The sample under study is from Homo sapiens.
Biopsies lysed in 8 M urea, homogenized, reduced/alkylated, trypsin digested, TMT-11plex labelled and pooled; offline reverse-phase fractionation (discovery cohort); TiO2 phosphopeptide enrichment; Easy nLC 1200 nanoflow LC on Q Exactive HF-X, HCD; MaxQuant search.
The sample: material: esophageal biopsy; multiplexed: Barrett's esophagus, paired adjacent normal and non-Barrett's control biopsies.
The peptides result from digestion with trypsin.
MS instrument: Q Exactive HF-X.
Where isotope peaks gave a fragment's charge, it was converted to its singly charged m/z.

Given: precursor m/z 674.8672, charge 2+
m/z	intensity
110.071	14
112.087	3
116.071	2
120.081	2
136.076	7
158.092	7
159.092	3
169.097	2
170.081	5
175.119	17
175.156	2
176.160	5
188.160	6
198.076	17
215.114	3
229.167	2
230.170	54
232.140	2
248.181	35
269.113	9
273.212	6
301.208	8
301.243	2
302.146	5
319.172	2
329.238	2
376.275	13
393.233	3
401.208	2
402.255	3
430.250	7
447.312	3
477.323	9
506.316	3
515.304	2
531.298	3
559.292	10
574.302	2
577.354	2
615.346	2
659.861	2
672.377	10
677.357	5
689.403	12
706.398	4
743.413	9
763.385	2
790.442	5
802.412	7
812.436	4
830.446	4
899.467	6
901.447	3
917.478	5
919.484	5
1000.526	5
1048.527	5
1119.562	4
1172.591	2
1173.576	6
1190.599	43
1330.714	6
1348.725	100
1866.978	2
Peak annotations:
175.12  y1 +R
232.14  y2 +G
319.17  y3 +S
677.36  y7
790.44  y8 +L
919.48  y9 +E
1048.53  y10 +E
301.21  b1 +[+229.1629]-A
430.25  b2 +E
559.29  b3 +E
672.38  b4 +L
743.41  b5 +A
830.45  b6 +S
917.48  b7 +S
158.09  y1-17
215.11  y2-17
302.15  y3-17
812.44  b6-18
899.47  b7-18
273.21  a1
402.26  a2
531.30  a3
1348.73  precursor
112.09  immonium R-17
230.17  whole tag
Leading candidate: [+229.1629]-AEELASSLSGR
Confidence: almost certain
Chemical formula: C53[13C]4H98N15[15N]O21
Calculated monoisotopic mass: 1347.7197 Da
Mass error: +0.1 ppm
Matched intensity: 53%
Bond coverage: 10 of 10
Protein's organism: Homo sapiens